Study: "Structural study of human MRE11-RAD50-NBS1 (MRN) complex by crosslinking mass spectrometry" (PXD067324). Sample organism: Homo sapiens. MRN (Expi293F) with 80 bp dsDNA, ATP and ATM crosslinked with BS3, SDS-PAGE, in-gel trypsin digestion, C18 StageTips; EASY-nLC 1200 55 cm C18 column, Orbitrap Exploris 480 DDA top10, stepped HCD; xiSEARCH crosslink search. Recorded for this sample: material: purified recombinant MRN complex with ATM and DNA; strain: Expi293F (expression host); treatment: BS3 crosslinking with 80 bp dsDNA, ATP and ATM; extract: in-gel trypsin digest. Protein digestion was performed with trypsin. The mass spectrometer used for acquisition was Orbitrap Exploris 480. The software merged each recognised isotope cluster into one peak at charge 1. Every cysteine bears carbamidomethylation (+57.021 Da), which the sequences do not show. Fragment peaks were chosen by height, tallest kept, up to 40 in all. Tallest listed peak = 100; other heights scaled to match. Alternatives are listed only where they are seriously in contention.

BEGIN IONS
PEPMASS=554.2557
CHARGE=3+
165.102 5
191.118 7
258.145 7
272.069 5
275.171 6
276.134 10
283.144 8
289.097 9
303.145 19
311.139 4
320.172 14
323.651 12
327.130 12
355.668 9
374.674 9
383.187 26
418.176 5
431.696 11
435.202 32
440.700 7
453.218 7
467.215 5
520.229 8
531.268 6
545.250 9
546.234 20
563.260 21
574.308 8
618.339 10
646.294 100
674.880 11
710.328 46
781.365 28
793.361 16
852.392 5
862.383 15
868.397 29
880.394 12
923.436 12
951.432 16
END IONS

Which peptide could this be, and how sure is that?
YRPNDFSAFQCQK, 99%

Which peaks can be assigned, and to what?
646.294 b(5)
710.328 y(5)
435.202 y(3)
868.397 y(7)
781.365 y(6)
563.260 y(4)
546.234 y(4)-NH3
303.145 b(2)-NH3
951.432 b(8)
793.361 b(6)
862.383 b(7)-H2O
320.172 b(2)
327.130 PND internal
880.394 b(7)
923.436 a(8)
323.651 b(5)^2
431.696 b(7)-H2O^2
276.134 FQ internal
289.097 QC internal
355.668 y(5)^2
545.250 y(4)-H2O
440.700 b(7)^2
258.145 y(2)-NH3
531.268 b(4)
275.171 y(2)
467.215 b(8)-H2O^2
418.176 y(3)-NH3